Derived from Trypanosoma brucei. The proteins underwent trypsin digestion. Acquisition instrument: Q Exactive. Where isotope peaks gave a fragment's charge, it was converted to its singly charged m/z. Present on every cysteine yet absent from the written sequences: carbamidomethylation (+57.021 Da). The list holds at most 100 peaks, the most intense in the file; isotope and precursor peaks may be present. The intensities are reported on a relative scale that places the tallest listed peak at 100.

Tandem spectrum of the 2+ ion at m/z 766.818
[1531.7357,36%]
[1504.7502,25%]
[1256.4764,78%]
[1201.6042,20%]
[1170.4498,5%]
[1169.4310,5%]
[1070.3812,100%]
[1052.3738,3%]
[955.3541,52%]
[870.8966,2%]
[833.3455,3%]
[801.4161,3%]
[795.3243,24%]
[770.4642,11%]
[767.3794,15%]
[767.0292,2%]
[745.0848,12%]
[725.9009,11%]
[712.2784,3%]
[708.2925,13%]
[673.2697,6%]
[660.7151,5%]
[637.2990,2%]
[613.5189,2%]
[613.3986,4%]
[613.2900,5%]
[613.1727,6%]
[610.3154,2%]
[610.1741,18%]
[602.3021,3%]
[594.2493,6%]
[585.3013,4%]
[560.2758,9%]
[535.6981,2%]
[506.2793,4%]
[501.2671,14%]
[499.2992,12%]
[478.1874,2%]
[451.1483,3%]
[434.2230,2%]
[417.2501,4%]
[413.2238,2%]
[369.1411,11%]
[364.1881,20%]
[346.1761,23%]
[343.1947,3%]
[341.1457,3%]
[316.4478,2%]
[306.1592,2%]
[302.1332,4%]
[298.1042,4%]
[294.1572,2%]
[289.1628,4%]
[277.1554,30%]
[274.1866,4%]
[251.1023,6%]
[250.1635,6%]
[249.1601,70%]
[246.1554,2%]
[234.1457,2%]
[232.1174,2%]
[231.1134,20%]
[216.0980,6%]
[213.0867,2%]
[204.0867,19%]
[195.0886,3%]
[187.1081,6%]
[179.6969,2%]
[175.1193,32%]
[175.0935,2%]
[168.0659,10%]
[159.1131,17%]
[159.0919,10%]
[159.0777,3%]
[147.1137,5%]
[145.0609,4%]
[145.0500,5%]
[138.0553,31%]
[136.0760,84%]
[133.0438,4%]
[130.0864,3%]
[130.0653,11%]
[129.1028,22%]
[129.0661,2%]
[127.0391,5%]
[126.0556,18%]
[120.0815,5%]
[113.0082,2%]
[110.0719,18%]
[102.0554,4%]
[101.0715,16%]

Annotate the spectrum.
175.1193 [y1 +R] | 274.1866 [y2 +V] | 434.2230 [y3 +C] | 594.2493 [y4 +C] | 708.2925 [y5 +N] | 795.3243 [y6 +S] | 955.3541 [y7 +C] | 478.1874 [y7++] | 1070.3812 [y8 +D] | 535.6981 [y8++] | 1256.4764 [y10 +SV] | 277.1554 [b2 +LY] | 364.1881 [b3 +S] | 1052.3738 [y8-H2O] | 346.1761 [b3-H2O] | 560.2758 [b5-H2O] | 249.1601 [a2] | 159.1131 [internal-SV-CO] | 187.1081 [internal-SV] | 251.1023 [internal-YS] | 302.1332 [internal-SVD] | 133.0438 [C(cam) immonium] | 136.0760 [Y immonium] | 250.1635 [a2 isotope]

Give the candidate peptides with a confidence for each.
LYSVDCSNCCVR - 99%